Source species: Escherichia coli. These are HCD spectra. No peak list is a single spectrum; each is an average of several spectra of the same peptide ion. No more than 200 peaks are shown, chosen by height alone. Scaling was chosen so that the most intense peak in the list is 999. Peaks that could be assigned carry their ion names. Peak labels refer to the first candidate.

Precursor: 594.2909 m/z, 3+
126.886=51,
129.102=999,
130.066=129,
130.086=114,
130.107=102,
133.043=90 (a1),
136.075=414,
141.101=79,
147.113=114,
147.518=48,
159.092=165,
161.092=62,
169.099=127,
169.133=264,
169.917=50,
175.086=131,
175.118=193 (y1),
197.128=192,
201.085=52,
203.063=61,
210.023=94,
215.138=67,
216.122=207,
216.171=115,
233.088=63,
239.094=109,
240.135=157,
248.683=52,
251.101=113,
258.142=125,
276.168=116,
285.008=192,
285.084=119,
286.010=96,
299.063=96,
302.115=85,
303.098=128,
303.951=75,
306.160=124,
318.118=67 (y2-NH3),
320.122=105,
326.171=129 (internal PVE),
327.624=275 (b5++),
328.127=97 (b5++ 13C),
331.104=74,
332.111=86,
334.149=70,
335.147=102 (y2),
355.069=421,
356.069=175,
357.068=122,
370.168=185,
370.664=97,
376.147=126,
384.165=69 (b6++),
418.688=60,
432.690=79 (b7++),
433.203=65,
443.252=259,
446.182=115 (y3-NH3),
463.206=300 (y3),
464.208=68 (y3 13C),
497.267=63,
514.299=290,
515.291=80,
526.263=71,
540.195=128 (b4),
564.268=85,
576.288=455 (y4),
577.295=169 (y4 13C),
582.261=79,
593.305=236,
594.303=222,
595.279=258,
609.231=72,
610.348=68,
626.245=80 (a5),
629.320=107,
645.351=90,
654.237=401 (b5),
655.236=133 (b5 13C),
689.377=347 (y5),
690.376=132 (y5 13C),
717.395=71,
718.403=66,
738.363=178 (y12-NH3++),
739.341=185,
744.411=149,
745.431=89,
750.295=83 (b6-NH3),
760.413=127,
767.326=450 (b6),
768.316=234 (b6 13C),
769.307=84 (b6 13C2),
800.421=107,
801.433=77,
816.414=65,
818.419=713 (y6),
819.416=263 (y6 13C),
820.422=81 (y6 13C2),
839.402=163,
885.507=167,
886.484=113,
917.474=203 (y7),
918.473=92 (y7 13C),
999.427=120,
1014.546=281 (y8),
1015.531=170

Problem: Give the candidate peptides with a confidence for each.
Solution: C[Carbamidomethyl]QNHNIPVELIQC[Carbamidomethyl]R 99%

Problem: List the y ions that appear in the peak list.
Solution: y1, y2, y3, y4, y5, y6, y7 and y8.

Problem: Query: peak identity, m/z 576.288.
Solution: Identity of m/z 576.288: y4 - the last 4 residues (IQCR), charge 1+.